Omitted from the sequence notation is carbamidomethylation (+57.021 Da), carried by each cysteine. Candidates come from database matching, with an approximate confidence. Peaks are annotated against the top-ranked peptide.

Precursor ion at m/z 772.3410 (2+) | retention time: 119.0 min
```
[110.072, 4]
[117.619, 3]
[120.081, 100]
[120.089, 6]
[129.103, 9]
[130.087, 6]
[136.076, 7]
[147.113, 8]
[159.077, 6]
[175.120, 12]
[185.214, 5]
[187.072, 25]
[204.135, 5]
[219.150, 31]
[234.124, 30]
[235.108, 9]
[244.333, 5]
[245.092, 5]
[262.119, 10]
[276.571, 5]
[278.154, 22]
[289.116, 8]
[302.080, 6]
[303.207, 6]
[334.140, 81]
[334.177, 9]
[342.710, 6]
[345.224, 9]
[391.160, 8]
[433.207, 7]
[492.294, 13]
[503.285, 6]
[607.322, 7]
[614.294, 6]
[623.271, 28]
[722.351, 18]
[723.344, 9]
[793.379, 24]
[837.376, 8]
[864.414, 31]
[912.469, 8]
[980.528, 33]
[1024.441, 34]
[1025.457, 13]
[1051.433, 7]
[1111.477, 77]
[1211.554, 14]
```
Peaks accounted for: 120.081 (F immonium), 334.140 (b3), 1111.477 (y10), 1024.441 (y9), 864.414 (y8), 623.271 (y5), 187.072 (b2), 793.379 (y7), 278.154 (y2), 129.103 (y1-H2O), 334.177 (internal FVS), 147.113 (y1), 433.207 (b4), 159.077 (a2), 130.087 (y1-NH3)
What it could be:
  GEFVSCAAVSEEMK | 99%
Cleavages seen: 9 of 13 | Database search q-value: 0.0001 | Precursor neutral mass: 1542.667 Da | Stretches of unproven order: G1-E2, A8-V9, S10-E12

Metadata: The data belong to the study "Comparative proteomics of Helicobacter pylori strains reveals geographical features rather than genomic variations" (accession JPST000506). Sample details: organism: Helicobacter pylori. Proteins were cut into peptides with trypsin.